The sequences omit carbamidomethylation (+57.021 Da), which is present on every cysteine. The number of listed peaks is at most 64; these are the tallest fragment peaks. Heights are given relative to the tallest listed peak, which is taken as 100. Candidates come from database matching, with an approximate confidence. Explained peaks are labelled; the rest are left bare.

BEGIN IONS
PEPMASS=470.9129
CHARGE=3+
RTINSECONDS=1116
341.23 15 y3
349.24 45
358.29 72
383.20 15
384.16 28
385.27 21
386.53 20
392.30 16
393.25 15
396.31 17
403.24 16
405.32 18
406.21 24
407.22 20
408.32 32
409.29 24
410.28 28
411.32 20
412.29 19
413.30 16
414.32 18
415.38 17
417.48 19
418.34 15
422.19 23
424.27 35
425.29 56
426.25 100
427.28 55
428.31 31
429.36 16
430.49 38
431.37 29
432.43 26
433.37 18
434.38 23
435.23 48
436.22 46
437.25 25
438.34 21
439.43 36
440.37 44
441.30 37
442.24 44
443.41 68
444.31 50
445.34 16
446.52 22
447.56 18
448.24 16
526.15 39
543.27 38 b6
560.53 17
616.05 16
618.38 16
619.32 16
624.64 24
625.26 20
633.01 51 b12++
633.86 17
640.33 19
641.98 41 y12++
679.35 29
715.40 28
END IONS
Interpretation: KGNGSVYQVHGHK (confidence 0.85); alternatively another sequence or form (confidence 0.15)
Modifications: none; Elemental formula: C61H95N21O18; Monoisotopic mass: 1409.7164 Da; Intensity explained: 8%; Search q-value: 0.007; Precursor neutral mass: 1409.717 Da; Order not fixed by the main ion series: G2-V6, Y7-H10, G11-H12

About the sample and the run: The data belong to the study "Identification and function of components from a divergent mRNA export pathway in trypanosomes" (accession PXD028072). Taxonomy: Trypanosoma cruzi Dm28c. Sample details: strain: Dm28c; treatment: pull-down bait TcSub2. The proteins underwent trypsin digestion. Data acquired on LTQ Orbitrap XL ETD. Low-resolution MS/MS; allow 0.5 m/z on fragment masses.